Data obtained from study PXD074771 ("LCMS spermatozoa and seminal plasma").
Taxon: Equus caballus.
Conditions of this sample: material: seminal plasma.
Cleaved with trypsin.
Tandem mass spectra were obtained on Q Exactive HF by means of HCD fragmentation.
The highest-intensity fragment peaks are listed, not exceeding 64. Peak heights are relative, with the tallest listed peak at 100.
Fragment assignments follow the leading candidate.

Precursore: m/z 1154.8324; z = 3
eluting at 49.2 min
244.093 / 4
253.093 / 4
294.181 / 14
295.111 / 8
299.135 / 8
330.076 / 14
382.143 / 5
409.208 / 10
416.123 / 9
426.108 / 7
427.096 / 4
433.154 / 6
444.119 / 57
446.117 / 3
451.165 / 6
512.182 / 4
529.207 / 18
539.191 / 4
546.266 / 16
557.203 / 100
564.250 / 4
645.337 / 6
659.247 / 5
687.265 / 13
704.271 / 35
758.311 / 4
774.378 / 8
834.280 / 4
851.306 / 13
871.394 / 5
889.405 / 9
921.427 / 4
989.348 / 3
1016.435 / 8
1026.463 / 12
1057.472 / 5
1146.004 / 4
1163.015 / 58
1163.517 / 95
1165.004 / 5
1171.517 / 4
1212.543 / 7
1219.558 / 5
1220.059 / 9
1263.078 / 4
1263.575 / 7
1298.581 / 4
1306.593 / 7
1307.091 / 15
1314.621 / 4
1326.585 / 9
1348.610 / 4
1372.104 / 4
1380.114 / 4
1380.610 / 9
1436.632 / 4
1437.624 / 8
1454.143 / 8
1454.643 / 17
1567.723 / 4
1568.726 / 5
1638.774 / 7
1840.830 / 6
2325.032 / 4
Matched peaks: {"244.09": "int. EN", "253.09": "int. HD", "294.18": "y2+", "295.11": "int. FM(+15.99)", "299.14": "int. PNS", "330.08": "b3+", "382.14": "int. FM(+15.99)S", "409.21": "y3+", "416.12": "a4+", "426.11": "b4-H2O+", "427.10": "b4-NH3+", "444.12": "b4+", "529.21": "a5+", "539.19": "b5-H2O+", "546.27": "y4+", "557.20": "b5+", "645.34": "y5+", "704.27": "b6+", "774.38": "y6+", "834.28": "b7-NH3+", "851.31": "b7+", "871.39": "y7-H2O+", "889.41": "y7+", "1026.46": "y8+", "1057.47": "y17++", "1163.02": "y19++", "1163.52": "y19++ 13C", "1212.54": "y9+", "1219.56": "y20++", "1220.06": "y20++ 13C", "1263.08": "y21++", "1263.58": "y21++ 13C", "1306.59": "y22++", "1307.09": "y22++ 13C", "1326.59": "y10+", "1380.11": "y23++", "1380.61": "y23++ 13C", "1436.63": "y11-H2O+", "1437.62": "y11-NH3+", "1454.64": "y11+", "1567.72": "y12+", "1568.73": "y12+ 13C", "1638.77": "y13+", "1840.83": "y15+", "2325.03": "y19+"}
Peptide call: C(+39.99)GENLFM(+15.99)SSIPNSWSDAIQNWHDEVHDFK
Reliability: 70%
Runners-up: -
Measured neutral mass: 3461.475 Da